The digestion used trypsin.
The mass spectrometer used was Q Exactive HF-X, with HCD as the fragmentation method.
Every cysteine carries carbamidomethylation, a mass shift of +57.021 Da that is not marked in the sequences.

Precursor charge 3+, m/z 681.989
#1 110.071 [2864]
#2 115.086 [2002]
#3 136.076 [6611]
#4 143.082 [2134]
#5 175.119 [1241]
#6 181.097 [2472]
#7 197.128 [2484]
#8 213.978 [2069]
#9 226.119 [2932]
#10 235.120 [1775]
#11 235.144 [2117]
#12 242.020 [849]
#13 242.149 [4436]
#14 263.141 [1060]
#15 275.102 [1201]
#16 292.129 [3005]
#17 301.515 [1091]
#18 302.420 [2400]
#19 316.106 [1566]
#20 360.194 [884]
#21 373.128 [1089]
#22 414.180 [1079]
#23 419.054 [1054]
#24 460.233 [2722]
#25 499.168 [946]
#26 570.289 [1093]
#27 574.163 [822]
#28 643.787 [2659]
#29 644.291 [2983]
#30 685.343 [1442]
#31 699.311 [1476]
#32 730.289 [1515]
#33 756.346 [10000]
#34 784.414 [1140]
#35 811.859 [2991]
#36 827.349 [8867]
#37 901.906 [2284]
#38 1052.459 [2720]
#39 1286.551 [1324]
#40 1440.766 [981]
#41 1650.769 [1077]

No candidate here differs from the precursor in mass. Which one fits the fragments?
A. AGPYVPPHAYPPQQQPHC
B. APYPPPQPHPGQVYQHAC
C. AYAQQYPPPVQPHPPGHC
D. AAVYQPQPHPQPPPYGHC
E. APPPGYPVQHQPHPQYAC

Candidate D. Totals of matched b and y ions: 2 for A, 1 for B, 2 for C, 11 for D and 0 for E.

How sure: very high, 99%
Labelled peaks: y2 at 316.106, y3 at 373.128, y6 at 730.289, y7 at 827.349, y7^2 at 414.180, y9 at 1052.459, y11^2 at 643.787, y13^2 at 756.346, y15^2 at 901.906, b2 at 143.082, b3 at 242.149, y12-17^2 at 699.311, y14-17^2 at 811.859, a2 at 115.086, int. QP at 226.119, int. PH at 235.120, int. YQ at 292.129, int. PQPHPQ at 685.343, imm H at 110.071, imm Y at 136.076, y11^2 isotope at 644.291